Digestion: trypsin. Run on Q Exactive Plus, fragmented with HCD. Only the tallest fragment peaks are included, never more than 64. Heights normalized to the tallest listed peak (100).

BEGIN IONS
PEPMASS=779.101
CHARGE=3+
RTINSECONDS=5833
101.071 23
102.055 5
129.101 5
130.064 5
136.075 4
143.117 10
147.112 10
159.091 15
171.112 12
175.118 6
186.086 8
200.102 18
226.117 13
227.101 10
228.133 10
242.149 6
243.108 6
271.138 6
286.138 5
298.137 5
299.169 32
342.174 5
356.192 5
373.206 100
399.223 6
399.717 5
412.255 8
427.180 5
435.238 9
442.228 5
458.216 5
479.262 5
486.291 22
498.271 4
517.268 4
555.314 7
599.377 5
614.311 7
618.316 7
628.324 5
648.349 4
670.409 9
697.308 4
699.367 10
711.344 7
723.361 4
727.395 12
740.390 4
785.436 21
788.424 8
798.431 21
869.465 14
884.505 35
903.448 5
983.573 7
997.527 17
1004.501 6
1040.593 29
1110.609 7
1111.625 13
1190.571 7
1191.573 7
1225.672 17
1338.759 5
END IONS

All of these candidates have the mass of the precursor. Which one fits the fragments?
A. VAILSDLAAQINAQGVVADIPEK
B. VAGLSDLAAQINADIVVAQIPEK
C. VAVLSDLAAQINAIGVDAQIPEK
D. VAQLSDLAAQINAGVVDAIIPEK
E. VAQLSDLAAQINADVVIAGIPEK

Candidate D.

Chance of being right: 99%
Matched peaks: {"y3": 373.21, "y8": 884.51, "b3": 299.17, "y10": 1040.59, "imm(Q)": 101.07, "y4": 486.29, "y7": 785.44, "b8": 798.43, "int(AQ)": 200.10, "y12": 1225.67, "b10": 997.53, "b9": 869.47, "y11": 1111.63, "b2": 171.11, "b7": 727.40, "int(PE)": 227.10, "a2": 143.12, "y1": 147.11, "int(IN)": 228.13, "y6": 670.41, "int(NA)": 186.09, "b4": 412.26, "b11": 1110.61, "y9": 983.57, "b6": 614.31, "int(NAG)": 243.11, "int(QL)": 242.15, "int(AAQ)": 271.14, "int(VDAI)": 399.22, "int(VDA)": 286.14, "y1-H2O": 129.10, "int(QIN)": 356.19, "imm(E)": 102.06, "y13": 1338.76, "y5": 599.38, "int(NAGV)": 342.17}
Probable second peptide in the scan: MTPQPGVPAEEAGAAVAAESSTGTWTTVWTDGLTNLDR (5+), giving y1 175.12, y4 517.27, y5 618.32, b7 711.34, y7 788.42, y8 903.45, y9 1004.50, y10 1190.57